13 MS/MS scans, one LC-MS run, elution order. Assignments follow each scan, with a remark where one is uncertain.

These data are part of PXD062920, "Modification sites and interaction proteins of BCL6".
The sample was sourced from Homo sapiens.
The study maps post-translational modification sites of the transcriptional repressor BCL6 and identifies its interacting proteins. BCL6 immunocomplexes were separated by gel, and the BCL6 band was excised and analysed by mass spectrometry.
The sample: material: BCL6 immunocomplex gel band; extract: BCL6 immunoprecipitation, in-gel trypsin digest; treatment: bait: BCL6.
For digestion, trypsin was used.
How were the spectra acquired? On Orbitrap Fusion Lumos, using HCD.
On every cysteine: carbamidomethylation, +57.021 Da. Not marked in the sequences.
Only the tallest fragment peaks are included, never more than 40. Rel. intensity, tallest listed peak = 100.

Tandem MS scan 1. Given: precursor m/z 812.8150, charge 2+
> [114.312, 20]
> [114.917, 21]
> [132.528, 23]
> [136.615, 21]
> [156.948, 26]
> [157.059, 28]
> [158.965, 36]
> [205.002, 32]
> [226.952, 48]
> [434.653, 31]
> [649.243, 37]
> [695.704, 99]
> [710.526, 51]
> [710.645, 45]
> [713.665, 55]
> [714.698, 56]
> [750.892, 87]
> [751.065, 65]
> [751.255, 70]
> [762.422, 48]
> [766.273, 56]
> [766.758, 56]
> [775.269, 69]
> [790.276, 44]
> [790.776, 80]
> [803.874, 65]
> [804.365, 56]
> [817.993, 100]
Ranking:
* MEPYDDHSNMEEK, probability 0.30
Annotated peaks: 751.255 [b6]

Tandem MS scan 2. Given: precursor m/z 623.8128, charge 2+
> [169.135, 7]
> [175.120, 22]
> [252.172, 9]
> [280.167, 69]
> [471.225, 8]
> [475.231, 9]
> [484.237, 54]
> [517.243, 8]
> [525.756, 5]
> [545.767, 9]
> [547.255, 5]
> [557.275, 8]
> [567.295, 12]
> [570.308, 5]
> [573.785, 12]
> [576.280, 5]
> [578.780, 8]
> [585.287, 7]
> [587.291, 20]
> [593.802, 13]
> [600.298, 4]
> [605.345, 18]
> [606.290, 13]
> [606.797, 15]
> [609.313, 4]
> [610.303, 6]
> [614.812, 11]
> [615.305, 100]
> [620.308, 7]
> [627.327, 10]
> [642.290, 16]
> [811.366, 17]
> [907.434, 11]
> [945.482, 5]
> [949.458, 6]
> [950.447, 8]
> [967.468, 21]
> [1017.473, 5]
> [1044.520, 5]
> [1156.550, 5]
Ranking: no confident match

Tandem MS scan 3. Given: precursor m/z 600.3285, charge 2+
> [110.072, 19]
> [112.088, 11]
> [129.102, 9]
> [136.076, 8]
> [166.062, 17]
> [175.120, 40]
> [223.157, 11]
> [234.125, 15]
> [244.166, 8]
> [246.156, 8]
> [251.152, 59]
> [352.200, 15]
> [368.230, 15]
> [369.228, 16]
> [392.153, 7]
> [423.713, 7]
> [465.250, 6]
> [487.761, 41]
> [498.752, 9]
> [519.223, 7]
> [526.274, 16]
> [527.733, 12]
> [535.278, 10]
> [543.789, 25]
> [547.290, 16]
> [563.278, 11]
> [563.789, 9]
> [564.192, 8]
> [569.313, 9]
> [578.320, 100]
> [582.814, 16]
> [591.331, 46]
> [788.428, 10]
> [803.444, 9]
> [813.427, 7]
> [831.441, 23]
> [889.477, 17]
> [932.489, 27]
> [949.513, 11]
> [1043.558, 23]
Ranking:
* HLDSPPAIPPR, probability 0.40
Annotated peaks: 175.120 [y1 +R] | 369.228 [y3 +PP] | 949.513 [y9] | 251.152 [b2 +HL] | 831.441 [b8] | 352.200 [y3-NH3] | 932.489 [y9-NH3] | 813.427 [b8-H2O] | 223.157 [a2] | 803.444 [a8] | 591.331 [p-H2O++] | 110.072 [imm H] | 112.088 [imm R-NH3]

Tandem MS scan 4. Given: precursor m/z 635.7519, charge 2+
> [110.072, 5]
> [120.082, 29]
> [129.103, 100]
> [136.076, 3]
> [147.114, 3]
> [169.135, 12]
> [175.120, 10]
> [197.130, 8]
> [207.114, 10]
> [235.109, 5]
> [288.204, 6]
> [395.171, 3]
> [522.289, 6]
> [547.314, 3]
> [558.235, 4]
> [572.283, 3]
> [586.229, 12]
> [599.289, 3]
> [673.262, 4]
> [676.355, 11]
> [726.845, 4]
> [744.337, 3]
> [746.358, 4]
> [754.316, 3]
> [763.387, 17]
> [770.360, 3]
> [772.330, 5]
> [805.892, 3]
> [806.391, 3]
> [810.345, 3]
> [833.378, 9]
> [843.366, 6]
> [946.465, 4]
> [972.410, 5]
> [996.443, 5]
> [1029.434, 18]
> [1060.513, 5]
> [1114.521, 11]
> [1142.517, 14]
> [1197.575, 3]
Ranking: none found

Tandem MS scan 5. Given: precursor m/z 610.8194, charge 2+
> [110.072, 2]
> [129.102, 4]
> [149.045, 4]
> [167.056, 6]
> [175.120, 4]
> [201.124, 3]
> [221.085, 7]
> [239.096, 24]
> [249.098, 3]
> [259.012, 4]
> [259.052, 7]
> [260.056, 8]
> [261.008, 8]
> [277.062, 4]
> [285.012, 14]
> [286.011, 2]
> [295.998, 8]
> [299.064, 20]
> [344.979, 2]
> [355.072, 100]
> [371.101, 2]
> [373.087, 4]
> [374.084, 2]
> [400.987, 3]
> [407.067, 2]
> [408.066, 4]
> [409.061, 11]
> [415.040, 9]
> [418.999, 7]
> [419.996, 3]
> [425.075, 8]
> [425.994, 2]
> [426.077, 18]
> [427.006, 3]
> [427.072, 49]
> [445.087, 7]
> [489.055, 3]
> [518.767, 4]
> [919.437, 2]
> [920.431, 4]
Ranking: none found

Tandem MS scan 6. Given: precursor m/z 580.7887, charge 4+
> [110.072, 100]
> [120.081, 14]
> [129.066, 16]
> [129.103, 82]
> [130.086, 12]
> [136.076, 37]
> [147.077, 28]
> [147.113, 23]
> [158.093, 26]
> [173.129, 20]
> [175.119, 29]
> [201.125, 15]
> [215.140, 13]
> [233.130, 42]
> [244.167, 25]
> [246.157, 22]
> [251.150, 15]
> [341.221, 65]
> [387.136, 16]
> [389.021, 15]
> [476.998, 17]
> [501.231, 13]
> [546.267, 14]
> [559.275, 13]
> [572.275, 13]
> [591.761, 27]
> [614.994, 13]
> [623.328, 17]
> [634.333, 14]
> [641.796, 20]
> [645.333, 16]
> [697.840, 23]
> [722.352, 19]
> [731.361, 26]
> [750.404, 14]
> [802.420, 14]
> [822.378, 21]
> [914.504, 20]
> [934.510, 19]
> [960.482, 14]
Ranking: none found

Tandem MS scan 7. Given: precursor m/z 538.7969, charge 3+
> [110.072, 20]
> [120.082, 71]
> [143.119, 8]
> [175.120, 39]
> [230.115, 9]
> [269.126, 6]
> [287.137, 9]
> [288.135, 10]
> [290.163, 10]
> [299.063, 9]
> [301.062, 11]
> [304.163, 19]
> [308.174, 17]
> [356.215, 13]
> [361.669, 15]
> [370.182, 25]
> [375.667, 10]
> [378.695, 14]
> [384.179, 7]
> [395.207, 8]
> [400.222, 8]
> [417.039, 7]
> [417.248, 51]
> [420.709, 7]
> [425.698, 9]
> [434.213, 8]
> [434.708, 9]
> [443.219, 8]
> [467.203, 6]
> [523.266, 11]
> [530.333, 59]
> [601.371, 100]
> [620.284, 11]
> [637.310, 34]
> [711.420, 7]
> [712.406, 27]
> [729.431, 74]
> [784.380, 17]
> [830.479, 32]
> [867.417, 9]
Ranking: no peptide assigned
Some peaks fit a peptide that may have been co-isolated: GLHSQNFTQALLER [z=3] - 175.120 [y1] | 304.163 [y2] | 308.174 [b3] | 417.248 [y3] | 523.266 [b5] | 530.333 [y4] | 601.371 [y5]

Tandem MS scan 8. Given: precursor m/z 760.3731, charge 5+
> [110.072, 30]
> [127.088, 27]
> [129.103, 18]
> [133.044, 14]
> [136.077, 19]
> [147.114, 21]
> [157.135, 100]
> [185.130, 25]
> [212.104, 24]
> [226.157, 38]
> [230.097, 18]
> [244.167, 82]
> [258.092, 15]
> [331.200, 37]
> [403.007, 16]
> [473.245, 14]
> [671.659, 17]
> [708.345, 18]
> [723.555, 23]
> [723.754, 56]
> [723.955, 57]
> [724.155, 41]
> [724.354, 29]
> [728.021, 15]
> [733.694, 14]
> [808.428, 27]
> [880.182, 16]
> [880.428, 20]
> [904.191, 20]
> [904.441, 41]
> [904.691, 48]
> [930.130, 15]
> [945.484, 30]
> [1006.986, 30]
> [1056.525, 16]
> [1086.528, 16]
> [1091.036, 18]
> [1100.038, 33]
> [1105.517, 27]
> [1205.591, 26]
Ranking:
* ALPCDSARPVPGEYSRPTLEVSPNVCHSNIYSPK, probability 0.60
Annotated peaks: 147.114 [y1 +K] | 244.167 [y2 +P] | 331.200 [y3 +S] | 808.428 [y7] | 945.484 [y8 +H] | 473.245 [y8++] | 1105.517 [y9 +C] | 708.345 [y12++ +PNV] | 723.555 [y32^5] | 185.130 [b2 +AL] | 129.103 [y1-H2O] | 226.157 [y2-H2O] | 157.135 [a2] | 110.072 [imm H] | 133.044 [imm C(cam)] | 136.077 [imm Y] | 723.754 [y32^5 13C] | 723.955 [y32^5 13C2] | 724.155 [y32^5 13C3]

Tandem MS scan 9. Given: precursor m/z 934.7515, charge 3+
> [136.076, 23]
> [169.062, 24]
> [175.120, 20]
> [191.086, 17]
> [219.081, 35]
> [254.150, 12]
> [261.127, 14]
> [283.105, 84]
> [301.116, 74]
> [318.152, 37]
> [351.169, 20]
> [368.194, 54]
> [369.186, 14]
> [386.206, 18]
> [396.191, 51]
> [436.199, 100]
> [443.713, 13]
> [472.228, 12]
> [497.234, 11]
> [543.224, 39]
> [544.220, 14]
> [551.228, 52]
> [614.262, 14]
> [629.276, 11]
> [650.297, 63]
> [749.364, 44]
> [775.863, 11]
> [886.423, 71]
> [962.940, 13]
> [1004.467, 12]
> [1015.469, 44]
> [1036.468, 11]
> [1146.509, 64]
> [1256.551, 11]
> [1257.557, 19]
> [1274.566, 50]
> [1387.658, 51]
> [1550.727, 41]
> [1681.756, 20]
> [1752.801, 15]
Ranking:
* EGNIM[Oxidation]AVM[Oxidation]ATAMYLQMEHVVDTCR, probability 0.99
Calculated monoisotopic mass: 2801.2315 Da; From protein: B-cell lymphoma 6 protein (BCL6, P41182)
Annotated peaks: 175.120 [y1 +R] | 436.199 [y3 +TC] | 551.228 [y4 +D] | 650.297 [y5 +V] | 749.364 [y6 +V] | 886.423 [y7 +H] | 443.713 [y7++] | 1015.469 [y8 +E] | 1146.509 [y9 +M] | 1274.566 [y10 +Q] | 1387.658 [y11 +L] | 1550.727 [y12 +Y] | 775.863 [y12++] | 1681.756 [y13 +M] | 1752.801 [y14 +A] | 962.940 [y16++ +AT] | 1036.468 [y17++ +M[Oxidation]] | 301.116 [b3 +EGN] | 1256.551 [y10-H2O] | 629.276 [y10-NH3++] | 1004.467 [y17-CH4SO++] | 169.062 [b2-H2O] | 283.105 [b3-H2O] | 396.191 [b4-H2O] | 497.234 [b5-CH4SO] | 543.224 [b5-H2O] | 614.262 [b6-H2O] | 191.086 [internal M[Oxidation]A-CO] | 219.081 [internal M[Oxidation]A] | 261.127 [internal IM[Oxidation]] | 318.152 [internal M[Oxidation]AV] | 136.076 [imm Y]

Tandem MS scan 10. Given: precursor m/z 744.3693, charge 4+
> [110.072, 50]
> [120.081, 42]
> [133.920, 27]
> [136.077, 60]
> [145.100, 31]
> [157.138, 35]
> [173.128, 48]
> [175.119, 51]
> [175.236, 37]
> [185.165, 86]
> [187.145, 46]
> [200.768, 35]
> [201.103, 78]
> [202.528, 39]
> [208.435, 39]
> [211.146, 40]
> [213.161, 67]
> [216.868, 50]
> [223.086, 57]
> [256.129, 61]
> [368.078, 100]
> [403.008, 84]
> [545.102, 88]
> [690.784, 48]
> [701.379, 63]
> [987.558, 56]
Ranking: unassigned

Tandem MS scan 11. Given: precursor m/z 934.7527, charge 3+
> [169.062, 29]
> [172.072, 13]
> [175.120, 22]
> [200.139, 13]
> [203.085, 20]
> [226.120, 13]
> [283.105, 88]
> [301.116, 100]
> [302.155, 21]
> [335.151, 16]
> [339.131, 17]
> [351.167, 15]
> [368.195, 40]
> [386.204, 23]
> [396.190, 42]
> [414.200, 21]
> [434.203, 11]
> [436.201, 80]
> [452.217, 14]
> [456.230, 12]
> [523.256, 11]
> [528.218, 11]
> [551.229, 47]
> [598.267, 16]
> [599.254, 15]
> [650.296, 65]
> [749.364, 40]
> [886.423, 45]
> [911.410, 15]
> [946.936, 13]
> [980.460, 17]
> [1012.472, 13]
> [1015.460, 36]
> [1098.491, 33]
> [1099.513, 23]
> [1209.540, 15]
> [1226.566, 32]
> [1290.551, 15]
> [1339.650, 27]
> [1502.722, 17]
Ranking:
* EGNIMAVMATAM[Oxidation]YLQM[Oxidation]EHVVDTCR, probability 0.45
* EGNIMAVM[Oxidation]ATAMYLQM[Oxidation]EHVVDTCR, probability 0.40
* EGNIMAVM[Oxidation]ATAM[Oxidation]YLQMEHVVDTCR, probability 0.05
The site of the modification is ambiguous.
From protein: B-cell lymphoma 6 protein (BCL6, P41182)
Annotated peaks under the best match: 175.120 [y1 +R] | 335.151 [y2 +C] | 436.201 [y3 +T] | 551.229 [y4 +D] | 650.296 [y5 +V] | 749.364 [y6 +V] | 886.423 [y7 +H] | 1015.460 [y8 +E] | 1290.551 [y10 +QM[Oxidation]] | 301.116 [b3 +EGN] | 414.200 [b4 +I] | 1226.566 [y10-CH4SO] | 1339.650 [y11-CH4SO] | 169.062 [b2-H2O] | 283.105 [b3-H2O] | 396.190 [b4-H2O] | 528.218 [b5-NH3] | 598.267 [b6-H2O] | 599.254 [b6-NH3] | 386.204 [a4] | 172.072 [internal GN] | 203.085 [internal MA] | 302.155 [internal MAV]

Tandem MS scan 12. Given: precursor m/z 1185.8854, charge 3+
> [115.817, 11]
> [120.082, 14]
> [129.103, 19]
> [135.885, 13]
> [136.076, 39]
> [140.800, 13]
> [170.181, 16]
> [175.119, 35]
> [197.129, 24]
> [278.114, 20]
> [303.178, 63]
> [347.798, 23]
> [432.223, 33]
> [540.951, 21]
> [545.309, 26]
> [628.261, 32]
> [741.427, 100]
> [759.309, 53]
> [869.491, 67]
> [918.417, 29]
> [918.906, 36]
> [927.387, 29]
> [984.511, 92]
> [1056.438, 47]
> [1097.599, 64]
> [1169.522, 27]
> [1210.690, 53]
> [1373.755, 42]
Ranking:
* MPGQTEDPAELMLENYDTM[Oxidation]YLLDQPVLEQR, probability 0.65
* MPGQTEDPAELM[Oxidation]LENYDTMYLLDQPVLEQR, probability 0.25
The site of the modification is ambiguous.
From protein: Ribosomal biogenesis protein LAS1L (LAS1L, Q9Y4W2)
Annotated peaks under the best match: 175.119 [y1 +R] | 303.178 [y2 +Q] | 432.223 [y3 +E] | 545.309 [y4 +L] | 741.427 [y6 +PV] | 869.491 [y7 +Q] | 984.511 [y8 +D] | 1097.599 [y9 +L] | 1210.690 [y10 +L] | 1373.755 [y11 +Y] | 759.309 [b7] | 927.387 [b9 +PA] | 1056.438 [b10 +E] | 1169.522 [b11 +L] | 197.129 [internal PV] | 278.114 [internal NY] | 628.261 [internal PGQTED] | 136.076 [imm Y]

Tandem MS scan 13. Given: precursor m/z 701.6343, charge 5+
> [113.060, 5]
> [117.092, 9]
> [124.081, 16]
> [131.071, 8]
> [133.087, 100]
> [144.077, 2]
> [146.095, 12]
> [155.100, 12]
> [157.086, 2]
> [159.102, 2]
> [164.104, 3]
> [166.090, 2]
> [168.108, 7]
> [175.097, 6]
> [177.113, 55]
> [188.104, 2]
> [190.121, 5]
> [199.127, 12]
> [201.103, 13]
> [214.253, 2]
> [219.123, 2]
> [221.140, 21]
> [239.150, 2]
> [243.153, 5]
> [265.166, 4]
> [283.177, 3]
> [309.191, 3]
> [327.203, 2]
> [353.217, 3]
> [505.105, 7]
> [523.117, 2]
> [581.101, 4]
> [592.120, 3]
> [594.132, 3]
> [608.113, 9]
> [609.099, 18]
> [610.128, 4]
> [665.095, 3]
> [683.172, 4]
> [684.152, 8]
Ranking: none found